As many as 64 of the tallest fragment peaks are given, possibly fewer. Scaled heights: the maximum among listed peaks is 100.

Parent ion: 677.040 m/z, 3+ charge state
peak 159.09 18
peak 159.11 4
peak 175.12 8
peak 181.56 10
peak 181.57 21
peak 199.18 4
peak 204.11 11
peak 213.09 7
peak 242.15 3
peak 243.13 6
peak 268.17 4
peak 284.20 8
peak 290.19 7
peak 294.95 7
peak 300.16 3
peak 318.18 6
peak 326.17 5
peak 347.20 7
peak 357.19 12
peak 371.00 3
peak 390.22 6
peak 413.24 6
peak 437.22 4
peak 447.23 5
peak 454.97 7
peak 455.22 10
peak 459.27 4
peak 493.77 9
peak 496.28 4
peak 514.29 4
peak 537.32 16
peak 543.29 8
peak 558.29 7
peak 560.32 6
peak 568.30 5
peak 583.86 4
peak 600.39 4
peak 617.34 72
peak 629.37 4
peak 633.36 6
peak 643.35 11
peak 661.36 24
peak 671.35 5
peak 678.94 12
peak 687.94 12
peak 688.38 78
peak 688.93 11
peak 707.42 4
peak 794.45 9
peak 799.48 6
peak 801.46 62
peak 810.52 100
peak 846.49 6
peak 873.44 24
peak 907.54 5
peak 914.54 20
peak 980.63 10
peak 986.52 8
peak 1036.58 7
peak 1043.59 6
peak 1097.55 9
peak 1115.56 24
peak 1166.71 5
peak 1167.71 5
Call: IK[Acetyl]ETFPDLEIIAGNVATR
Posterior probability: 60%
Not ruled out: [Acetyl]-IKETFPDLEIIAGNVATR (35%)
Neutral mass: 2028.098 Da
Assigned peaks, assuming the first: 175.12 -> y1 | 347.20 -> y3 | 560.32 -> y5 | 617.34 -> y6 | 688.38 -> y7 | 801.46 -> y8 | 914.54 -> y9 | 1043.59 -> y10 | 284.20 -> b2 | 413.24 -> b3 | 514.29 -> b4 | 661.36 -> b5 | 873.44 -> b7 | 437.22 -> b7^2 | 986.52 -> b8 | 493.77 -> b8^2 | 1115.56 -> b9 | 558.29 -> b9^2 | 543.29 -> y5-NH3 | 496.28 -> b4-H2O | 643.35 -> b5-H2O | 1097.55 -> b9-H2O | 633.36 -> a5 | 213.09 -> internal PD | 242.15 -> internal IAG | 243.13 -> internal LE | 300.16 -> internal K[Acetyl]E | 326.17 -> internal PDL | 455.22 -> internal PDLE | 568.30 -> internal PDLEI

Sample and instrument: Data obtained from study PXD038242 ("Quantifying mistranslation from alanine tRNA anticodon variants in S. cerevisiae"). The sample was taken from Saccharomyces cerevisiae. The sample: material: cells; medium: medium lacking leucine and uracil. Peptides were generated by digestion with trypsin. Mass spectrometer Orbitrap Eclipse, fragmentation HCD.